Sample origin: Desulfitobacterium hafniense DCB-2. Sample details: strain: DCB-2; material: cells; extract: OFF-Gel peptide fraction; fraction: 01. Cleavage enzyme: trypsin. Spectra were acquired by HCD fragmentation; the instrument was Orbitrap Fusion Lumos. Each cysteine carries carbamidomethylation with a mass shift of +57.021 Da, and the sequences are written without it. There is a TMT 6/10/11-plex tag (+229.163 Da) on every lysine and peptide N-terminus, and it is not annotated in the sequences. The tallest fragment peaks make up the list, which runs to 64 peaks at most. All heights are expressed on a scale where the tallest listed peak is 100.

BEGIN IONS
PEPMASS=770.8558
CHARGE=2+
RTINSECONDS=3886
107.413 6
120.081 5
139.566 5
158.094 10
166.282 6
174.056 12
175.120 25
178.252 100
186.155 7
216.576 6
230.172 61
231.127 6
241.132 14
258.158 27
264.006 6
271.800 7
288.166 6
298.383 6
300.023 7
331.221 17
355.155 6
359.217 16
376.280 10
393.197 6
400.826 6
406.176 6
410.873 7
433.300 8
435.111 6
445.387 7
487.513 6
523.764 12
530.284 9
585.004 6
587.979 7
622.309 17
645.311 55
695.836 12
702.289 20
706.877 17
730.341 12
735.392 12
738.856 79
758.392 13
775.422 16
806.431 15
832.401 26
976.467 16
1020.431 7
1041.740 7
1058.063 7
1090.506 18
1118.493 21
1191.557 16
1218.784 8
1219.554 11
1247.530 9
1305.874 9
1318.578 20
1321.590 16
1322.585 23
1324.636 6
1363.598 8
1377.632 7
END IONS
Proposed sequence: EGNDLW(+31.99)NEM(+15.99)R (confidence 0.90)
Modified residues: dioxidation on W6 and oxidation on M9
Intensity explained: 44%
Bonds covered: 8 of 9
Neutral mass: 1539.697 Da
Residues whose order the peaks leave open: G2-N3
Explained peaks: [(175.120, "y1"), (359.217, "b1"), (530.284, "b3"), (645.311, "b4"), (758.392, "b5"), (976.467, "b6"), (1090.506, "b7"), (1219.554, "b8"), (158.094, "y1-NH3"), (258.158, "y2-CH4SO"), (832.401, "y6-CH4SO"), (1118.493, "y9-CH4SO"), (331.221, "a1"), (1191.557, "a8"), (738.856, "precursor-CH4SO^2"), (230.172, "cleaved tag")]